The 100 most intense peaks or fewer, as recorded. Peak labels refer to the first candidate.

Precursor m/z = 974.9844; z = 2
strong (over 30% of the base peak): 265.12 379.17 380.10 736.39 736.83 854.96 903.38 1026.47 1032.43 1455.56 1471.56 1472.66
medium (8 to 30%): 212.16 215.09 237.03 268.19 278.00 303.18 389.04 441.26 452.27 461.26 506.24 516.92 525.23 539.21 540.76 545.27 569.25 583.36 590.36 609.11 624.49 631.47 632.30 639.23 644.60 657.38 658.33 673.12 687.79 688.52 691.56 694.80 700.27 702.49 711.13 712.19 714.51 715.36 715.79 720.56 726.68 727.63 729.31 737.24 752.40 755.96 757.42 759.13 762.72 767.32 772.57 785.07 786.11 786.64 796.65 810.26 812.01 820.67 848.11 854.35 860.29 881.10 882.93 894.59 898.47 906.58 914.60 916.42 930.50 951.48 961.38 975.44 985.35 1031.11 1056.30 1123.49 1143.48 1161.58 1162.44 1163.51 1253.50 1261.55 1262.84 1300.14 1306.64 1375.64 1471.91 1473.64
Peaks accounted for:
y3 303.18
y5 545.27
y8 903.38
y8²⁺ 452.27
y9 1032.43
y9²⁺ 516.92
y10 1161.58
y13 1471.56
y13²⁺ 736.83
b2 265.12
b3 379.17
b4-NH3 461.26
a2 237.03
y10 M+1 1162.44
Ranked matches:
#1 TYNVPNVEETEKIEGAR	0.99
Modifications: none
Formula: C83H133N23O31
Precursor error: +0.2 ppm
Cleavages seen: 8 of 16
From protein: 4-hydroxy-tetrahydrodipicolinate reductase (dapB, Q10YI1)
Position in protein: 189-205
Observed mass: 1947.954 Da

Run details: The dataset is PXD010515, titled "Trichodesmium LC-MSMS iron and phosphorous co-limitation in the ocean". Organism(s): Trichodesmium erythraeum IMS101. The sample: strain: IMS101. The digestion used trypsin. For these measurements the instrument was Orbitrap Fusion. Low-resolution MS/MS; allow 0.5 m/z on fragment masses.